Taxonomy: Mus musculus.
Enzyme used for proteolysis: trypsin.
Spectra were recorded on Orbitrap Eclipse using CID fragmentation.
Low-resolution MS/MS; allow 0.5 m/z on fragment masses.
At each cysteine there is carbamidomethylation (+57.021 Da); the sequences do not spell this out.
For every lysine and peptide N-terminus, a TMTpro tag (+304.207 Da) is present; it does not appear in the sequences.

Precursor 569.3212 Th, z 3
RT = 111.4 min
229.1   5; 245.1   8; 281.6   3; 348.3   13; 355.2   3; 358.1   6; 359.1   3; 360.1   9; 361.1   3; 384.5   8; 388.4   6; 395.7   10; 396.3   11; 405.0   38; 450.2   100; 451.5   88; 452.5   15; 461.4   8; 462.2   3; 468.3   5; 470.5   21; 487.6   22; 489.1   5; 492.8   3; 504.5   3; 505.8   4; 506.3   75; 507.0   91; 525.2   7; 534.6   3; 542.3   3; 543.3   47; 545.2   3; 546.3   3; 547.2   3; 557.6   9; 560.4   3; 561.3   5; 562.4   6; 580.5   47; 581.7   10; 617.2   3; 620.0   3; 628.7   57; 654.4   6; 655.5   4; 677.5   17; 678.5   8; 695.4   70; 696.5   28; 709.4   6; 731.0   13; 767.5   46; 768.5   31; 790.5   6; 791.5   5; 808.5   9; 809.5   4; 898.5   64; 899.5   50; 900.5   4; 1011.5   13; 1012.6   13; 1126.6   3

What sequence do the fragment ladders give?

Precursor m/z 569.3212, charge 3+, neutral mass 1704.942 Da.

In the y series, reading runs from the C-terminus and begins at water plus a proton (19.018):
y1 451.5: +432.5 = K(+304.21)
y2 580.5: +129.0 = E
y3 695.4: +114.9 = D
y4 808.5: +113.1 = L/I
Subtract the last y ion from the whole peptide (MH+): 897.4 = unidentified residues

b ladder as read from the N-terminus, with a proton (1.007) as the base:
b1 468.3: +467.3 = Y with the terminal +304.21
b2 654.4: +186.1 = W
b3 767.5: +113.1 = L/I
b4 898.5: +131.0 = M
b5 1011.5: +113.0 = L/I
b6 1126.6: +115.1 = D
What is left from the last b ion to MH+ less water: 561.3 = tentatively E + K(+304.21), order unknown

YWLMLDEK is the matched peptide, and its calculated mass is 1704.941 Da. Telling L from I takes more than these masses.

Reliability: 0.99
Fragment ions: y3²⁺ 348.3; b3²⁺ 384.5; y4²⁺ 405.0; b4²⁺ 450.2; y1 451.5; y1 isotope 452.5; b1 468.3; y5²⁺ 470.5; b5²⁺ 506.3; y2-H2O 562.4; y2 580.5; y2 isotope 581.7; b7²⁺ 628.7; b2 654.4; y3-H2O 677.5; y3-H2O isotope 678.5; y3 695.4; y3 isotope 696.5; b3 767.5; y4-H2O 790.5; y4 808.5; y4 isotope 809.5; b4 898.5; b5 1011.5; b6 1126.6